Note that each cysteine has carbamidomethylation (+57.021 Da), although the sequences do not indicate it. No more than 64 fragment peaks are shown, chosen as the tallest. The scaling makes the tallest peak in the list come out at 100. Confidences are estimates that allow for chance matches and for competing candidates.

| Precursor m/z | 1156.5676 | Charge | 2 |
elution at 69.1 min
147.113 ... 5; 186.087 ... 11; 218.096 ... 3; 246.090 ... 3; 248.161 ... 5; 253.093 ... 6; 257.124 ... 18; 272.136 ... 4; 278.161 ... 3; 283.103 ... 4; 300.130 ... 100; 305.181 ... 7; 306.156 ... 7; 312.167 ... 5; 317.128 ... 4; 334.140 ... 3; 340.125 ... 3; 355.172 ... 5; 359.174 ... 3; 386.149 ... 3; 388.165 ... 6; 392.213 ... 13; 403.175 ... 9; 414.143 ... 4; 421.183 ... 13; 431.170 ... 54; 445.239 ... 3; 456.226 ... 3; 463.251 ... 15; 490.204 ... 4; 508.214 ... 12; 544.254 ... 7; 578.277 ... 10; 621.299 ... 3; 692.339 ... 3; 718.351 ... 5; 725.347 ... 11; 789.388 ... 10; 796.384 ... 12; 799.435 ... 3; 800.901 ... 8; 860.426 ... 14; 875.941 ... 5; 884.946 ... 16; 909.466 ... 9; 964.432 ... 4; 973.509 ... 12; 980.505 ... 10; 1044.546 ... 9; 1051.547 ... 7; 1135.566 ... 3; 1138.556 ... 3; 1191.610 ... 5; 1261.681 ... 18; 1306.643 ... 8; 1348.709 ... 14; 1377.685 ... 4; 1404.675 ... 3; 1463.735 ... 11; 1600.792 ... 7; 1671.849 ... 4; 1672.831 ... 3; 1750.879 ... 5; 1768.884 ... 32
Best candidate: [+43.0058]-AANMIPAHDSPLAALAFDASGTK
Probability correct: 0.99
Modifications: carbamylation on the N-terminus
Elemental formula: C100H158N28O33S
Monoisotopic mass: 2311.1267 Da
Organism: Homo sapiens
Residues the ladder does not order: A1-A2, P6-A7, P11-L12
Ion assignments:
- 300.13: b3
- 431.17: b4
- 1768.88: y18
- 1261.68: y13
- 884.95: y18^2
- 463.25: y5
- 1348.71: y14
- 392.21: y4
- 421.18: int. PAHD
- 508.21: int. PAHDS
- 796.38: y8
- 725.35: y7
- 1463.74: y15
- 186.09: b2
- 578.28: y6
- 980.51: y10
- 403.18: a4
- 909.47: y9
- 800.90: y16^2
- 306.16: int. PAH
- 1600.79: y16
- 1051.55: y11
- 305.18: y3
- 544.25: b5
- 253.09: int. HD
- 147.11: y1
- 1750.88: y18-H2O
- 248.16: y2
- 875.94: y18-H2O^2
- 317.13: int. ANM
- 272.14: a3
- 283.10: b3-NH3
- 414.14: b4-NH3
- 964.43: b9
- 359.17: int. NMI
- 340.13: int. HDS
- 218.10: int. NM-CO
- 334.14: int. AFD
- 456.23: int. NMIP
- 246.09: int. NM
- 445.24: y5-H2O

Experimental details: Taxonomy: Homo sapiens. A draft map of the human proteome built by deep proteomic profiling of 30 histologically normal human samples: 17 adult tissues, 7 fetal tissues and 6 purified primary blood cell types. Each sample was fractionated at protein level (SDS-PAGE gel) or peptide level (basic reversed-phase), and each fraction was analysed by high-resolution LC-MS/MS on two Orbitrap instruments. Conditions of this sample: clinical group: histologically normal; time: adult; material: CD4+ T cells; extract: basic reversed-phase peptide fractionation; method: basic reversed-phase fractionation, LTQ Orbitrap Elite; fraction: 13. The digestion used trypsin. Fragmentation used: HCD.